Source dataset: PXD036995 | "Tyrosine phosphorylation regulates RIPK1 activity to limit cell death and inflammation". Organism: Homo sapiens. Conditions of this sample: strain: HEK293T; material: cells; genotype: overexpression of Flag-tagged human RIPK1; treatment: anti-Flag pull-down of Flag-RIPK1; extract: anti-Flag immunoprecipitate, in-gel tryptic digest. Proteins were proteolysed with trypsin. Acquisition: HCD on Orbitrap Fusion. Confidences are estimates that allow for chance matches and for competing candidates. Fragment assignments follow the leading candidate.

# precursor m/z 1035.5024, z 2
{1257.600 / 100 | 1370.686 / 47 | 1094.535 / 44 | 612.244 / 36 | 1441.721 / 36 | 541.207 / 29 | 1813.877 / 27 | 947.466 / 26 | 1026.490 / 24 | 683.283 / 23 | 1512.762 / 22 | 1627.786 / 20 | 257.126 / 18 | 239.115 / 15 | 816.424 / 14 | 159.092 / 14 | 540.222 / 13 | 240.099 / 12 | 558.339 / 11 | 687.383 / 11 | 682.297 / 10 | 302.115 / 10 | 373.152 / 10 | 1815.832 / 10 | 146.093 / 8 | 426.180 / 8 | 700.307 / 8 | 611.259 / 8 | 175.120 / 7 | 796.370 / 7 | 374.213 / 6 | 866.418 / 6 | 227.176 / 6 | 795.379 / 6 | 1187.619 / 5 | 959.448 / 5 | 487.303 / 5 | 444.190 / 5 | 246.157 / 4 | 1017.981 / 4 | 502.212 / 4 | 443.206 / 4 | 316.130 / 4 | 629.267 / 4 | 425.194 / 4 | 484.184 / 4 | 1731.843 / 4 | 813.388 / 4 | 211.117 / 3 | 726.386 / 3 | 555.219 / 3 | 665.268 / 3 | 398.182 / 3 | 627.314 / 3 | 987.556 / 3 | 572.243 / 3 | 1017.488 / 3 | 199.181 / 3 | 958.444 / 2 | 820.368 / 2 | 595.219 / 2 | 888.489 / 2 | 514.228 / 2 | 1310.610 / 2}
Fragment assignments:
1257.600  y10
1370.686  y11
1094.535  y9
612.244  b5-NH3
1441.721  y12
541.207  b4-NH3
1813.877  y15
947.466  y8
1026.490  precursor-H2O^2
683.283  b6-NH3
1512.762  y13
1627.786  y14
257.126  b2
239.115  b2-H2O
816.424  y7
159.092  imm. W
540.222  b4-H2O
240.099  b2-NH3
558.339  y5
687.383  y6
682.297  b6-H2O
302.115  int WD
373.152  int WDA
426.180  b3-NH3
700.307  b6
611.259  b5-H2O
175.120  y1
796.370  b7-NH3
374.213  y3
795.379  b7-H2O
487.303  y4
444.190  int WDAA
246.157  y2
443.206  b3
629.267  b5
425.194  b3-H2O
813.388  b7
958.444  b8-H2O
Top candidate: QQWDAAIYFMEEALQAR (high)
Calculated monoisotopic mass: 2068.9677 Da
Precursor mass error: +10.9 ppm
Matched intensity: 87%
Backbone bonds with an ion: 15 of 16
Protein: Dynamin-like GTPase OPA1, mitochondrial (OPA1, O60313)
Residues: 739-755
Species: Homo sapiens
Residues the ladder does not order: none